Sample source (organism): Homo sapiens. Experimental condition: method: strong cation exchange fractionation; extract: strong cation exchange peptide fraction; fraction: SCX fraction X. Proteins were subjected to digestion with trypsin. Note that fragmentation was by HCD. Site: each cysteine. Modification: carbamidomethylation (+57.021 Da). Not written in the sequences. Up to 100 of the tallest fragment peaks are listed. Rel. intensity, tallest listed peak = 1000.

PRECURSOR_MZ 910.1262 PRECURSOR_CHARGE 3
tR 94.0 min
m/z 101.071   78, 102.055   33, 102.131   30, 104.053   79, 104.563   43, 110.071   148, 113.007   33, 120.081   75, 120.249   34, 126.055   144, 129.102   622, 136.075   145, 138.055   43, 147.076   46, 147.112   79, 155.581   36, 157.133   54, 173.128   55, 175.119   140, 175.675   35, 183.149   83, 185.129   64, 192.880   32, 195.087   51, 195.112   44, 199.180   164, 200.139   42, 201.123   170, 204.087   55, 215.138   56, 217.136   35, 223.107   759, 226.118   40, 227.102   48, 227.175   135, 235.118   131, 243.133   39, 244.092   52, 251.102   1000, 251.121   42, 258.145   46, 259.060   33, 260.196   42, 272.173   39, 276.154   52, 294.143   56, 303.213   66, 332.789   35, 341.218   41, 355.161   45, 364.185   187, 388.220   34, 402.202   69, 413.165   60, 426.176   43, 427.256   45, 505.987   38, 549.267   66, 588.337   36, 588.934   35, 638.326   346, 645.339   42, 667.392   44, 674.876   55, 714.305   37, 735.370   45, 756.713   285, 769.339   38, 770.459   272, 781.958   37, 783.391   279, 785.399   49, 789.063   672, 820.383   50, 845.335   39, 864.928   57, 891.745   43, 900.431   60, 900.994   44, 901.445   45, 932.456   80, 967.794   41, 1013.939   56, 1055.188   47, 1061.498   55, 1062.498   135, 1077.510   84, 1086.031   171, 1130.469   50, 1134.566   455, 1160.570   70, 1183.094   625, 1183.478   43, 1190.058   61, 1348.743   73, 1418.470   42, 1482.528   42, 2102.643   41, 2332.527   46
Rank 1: SYLPPPEQPSSGSLKVEFFPHQEK (highly likely, 90%)
Modified residues: none; Precursor mass error: +0.9 ppm; Share of listed intensity explained: 59%
Marked peaks:
- b(2), 251.102
- a(2), 223.107
- y(21)^3, 789.063
- y(21)^2, 1183.094
- y(1)-H2O, 129.102
- y(20)^2, 1134.566
- y(5), 638.326
- b(3), 364.185
- y(19)^2, 1086.031
- internal SL, 201.123
- Imm-H, 110.071
- Imm-Y, 136.075
- internal PH, 235.118
- y(19)-NH3^2, 1077.510
- y(7), 932.456
- y(1), 147.112
- Imm-Q, 101.071
- Imm-F, 120.081
- y(9), 1160.570
- internal PPPEQ, 549.267
- y(8), 1061.498
- internal SL-CO, 173.128
- y(2), 276.154
- y(6), 785.399
- internal PE, 227.102
- y(2)-H2O, 258.145
- internal PEQ, 355.161
- internal PP, 195.112
- internal QP, 226.118
- Imm-E, 102.055